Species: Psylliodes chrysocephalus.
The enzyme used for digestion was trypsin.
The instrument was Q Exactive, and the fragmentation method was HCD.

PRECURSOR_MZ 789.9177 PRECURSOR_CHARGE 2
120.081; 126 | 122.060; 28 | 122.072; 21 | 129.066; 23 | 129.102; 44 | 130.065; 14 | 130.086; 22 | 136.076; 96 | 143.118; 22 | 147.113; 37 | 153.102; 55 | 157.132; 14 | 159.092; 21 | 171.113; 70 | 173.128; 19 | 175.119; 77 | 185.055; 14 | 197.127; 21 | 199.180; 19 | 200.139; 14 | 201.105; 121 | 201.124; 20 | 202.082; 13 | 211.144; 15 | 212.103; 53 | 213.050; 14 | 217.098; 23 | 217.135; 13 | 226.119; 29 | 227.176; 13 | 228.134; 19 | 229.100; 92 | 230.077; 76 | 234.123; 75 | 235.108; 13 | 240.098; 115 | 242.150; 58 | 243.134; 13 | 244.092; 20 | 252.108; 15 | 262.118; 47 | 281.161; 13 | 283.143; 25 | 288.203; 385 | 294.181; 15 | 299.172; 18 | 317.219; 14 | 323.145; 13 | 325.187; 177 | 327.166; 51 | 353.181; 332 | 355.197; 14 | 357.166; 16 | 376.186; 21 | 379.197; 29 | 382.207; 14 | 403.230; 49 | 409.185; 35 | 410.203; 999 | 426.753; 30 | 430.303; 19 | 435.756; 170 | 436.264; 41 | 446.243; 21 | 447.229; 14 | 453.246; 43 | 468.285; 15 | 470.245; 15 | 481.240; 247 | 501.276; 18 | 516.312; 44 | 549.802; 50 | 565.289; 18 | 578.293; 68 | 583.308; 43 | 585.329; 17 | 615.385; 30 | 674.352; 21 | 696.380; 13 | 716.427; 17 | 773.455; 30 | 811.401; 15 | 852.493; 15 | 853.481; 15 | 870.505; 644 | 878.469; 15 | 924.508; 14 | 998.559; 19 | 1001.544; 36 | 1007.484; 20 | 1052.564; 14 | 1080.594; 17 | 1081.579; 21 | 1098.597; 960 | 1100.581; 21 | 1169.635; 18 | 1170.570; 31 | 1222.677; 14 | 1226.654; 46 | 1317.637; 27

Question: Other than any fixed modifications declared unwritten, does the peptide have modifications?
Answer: Yes, modified as follows: cyclisation to pyroglutamate on the N-terminus.

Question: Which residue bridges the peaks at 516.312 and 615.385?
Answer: A difference of 99.073 is observed; it matches valine (V), residue mass 99.068.

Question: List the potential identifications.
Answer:
* [-17.0265]-QQIGAPMPGTVIDIR [high, 99%]

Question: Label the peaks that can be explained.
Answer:
ion	m/z
y1	175.119
y2	288.203
y3	403.230
y4	516.312
y5	615.385
y6	716.427
y7	773.455
y8	870.505
y8 2+	435.756
y9	1001.544
y9 2+	501.276
y10	1098.597
y10 2+	549.802
y11	1169.635
y12	1226.654
b2	240.098
b3	353.181
b4	410.203
b5	481.240
b6	578.293
y8-H2O	852.493
y8-NH3	853.481
y8-H2O 2+	426.753
y10-H2O	1080.594
y10-NH3	1081.579
a2	212.103
a3	325.187
a4	382.207
a5	453.246
int(GA)	129.066
int(IG-CO)	143.118
int(IG)	171.113
int(TV-CO)	173.128
int(PM-CO)	201.105
int(TV)	201.124
int(GAP)	226.119
int(PM)	229.100
int(QI)	242.150
int(QIG)	299.172
int(PGTV)	355.197
int(PGTVID)	583.308

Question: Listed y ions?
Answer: y1, y2, y3, y4, y5, y6, y7, y8, y9, y10, y11 and y12.

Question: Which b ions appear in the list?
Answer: b2, b3, b4, b5 and b6.

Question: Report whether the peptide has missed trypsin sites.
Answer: None present.

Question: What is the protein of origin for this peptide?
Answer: Pyruvate carboxylase (PSYICH_LOCUS11609, A0A9P0CYZ9), residues 1116 to 1130.